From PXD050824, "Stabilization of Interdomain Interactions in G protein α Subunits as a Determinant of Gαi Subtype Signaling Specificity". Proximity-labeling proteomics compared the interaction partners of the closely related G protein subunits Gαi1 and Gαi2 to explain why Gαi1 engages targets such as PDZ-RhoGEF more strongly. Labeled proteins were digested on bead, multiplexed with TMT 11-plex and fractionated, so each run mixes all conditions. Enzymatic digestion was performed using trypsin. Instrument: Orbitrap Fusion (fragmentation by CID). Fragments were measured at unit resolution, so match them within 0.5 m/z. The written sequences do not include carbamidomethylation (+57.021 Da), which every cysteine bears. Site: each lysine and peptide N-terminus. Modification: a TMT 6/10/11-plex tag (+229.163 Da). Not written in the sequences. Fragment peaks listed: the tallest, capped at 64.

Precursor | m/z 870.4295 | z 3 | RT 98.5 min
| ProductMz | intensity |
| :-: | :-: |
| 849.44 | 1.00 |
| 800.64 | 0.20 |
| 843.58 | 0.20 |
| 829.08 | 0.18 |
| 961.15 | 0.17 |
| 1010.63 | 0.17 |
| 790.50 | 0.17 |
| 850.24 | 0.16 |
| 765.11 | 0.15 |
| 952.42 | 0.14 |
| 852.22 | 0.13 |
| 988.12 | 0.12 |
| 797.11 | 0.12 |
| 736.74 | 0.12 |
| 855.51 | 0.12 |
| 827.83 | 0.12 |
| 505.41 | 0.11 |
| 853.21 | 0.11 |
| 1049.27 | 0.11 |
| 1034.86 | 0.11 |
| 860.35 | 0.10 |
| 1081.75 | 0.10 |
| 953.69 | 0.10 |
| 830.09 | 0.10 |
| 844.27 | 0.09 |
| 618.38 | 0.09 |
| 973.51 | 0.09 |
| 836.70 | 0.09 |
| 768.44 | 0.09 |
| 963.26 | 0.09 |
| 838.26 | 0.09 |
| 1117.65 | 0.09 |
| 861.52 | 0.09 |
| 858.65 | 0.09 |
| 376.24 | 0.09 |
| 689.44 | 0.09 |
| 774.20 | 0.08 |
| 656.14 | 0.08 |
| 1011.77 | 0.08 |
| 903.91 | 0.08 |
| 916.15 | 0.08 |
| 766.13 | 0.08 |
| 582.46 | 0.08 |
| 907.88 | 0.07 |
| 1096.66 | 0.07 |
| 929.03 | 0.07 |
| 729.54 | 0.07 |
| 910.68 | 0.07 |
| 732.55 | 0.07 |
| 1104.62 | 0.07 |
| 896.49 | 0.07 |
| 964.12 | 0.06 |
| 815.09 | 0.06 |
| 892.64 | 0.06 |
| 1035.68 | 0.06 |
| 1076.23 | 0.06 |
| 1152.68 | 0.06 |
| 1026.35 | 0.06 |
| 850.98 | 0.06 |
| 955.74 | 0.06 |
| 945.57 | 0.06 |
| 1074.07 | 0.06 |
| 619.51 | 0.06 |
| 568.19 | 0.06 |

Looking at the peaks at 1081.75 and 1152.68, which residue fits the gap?
The match is alanine (A): gap 70.93, residue mass 71.04.

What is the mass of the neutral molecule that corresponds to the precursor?
Applying (m/z − 1.00728) × 3 yields 2608.267 Da.

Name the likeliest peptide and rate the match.
M[Oxidation]QQYTEHFM[Oxidation]AAGYTAIEK
Estimated probability: 0.99

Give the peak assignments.
376.24	y1
618.38	y3
689.44	y4
790.50	y5
953.69	y6
1010.63	y7
1081.75	y8
1152.68	y9
582.46	b7^2+
656.14	b8^2+
729.54	b9^2+
765.11	b10^2+
800.64	b11^2+
829.08	b12^2+
910.68	b13^2+
961.15	b14^2+
505.41	y2 or b2
1011.77	y7 iso1

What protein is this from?
Ephrin type-A receptor 2 (EPHA2, P29317), residues 918 to 935.